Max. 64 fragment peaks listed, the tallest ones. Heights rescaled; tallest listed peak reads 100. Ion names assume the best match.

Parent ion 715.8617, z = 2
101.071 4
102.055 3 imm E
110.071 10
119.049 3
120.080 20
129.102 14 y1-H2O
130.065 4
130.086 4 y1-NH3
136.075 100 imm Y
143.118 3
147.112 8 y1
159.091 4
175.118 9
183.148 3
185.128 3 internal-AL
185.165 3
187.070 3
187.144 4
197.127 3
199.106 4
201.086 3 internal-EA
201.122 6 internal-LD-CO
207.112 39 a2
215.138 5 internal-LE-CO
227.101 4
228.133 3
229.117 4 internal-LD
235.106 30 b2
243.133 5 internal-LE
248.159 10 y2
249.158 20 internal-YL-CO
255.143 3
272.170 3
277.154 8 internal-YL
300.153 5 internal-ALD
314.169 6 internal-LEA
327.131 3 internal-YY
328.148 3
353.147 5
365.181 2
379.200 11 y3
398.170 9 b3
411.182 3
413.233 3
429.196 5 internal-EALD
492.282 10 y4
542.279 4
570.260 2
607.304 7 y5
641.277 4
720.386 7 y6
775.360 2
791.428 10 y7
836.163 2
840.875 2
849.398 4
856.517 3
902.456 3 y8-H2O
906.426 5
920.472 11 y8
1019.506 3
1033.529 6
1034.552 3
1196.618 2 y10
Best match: AYYLEALDLMTK - 0.99
Modifications: none | Chemical formula: C66H103N13O20S | Precursor error: -5.2 ppm | Bonds covered: 10 of 11 | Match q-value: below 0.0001 | From protein: Uncharacterized protein (NITMOv2_1320, A0A0K2G9X2) | Protein's organism: Nitrospira moscoviensis

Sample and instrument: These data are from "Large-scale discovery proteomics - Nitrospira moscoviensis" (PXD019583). Sample origin: Nitrospira moscoviensis. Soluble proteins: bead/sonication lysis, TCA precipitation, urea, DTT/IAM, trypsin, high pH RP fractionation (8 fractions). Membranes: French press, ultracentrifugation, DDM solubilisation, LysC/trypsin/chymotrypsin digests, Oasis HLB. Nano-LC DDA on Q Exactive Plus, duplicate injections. The sample: run type: fraction series; strain: M-1; genome: NZ_CP011801.1; material: cells; medium: NOB mineral salts medium with nitrite; setting: membrane bioreactor, steady state; extract: soluble protein fraction, high pH reversed-phase fractionated; fraction: high pH fraction 6. Digested with trypsin.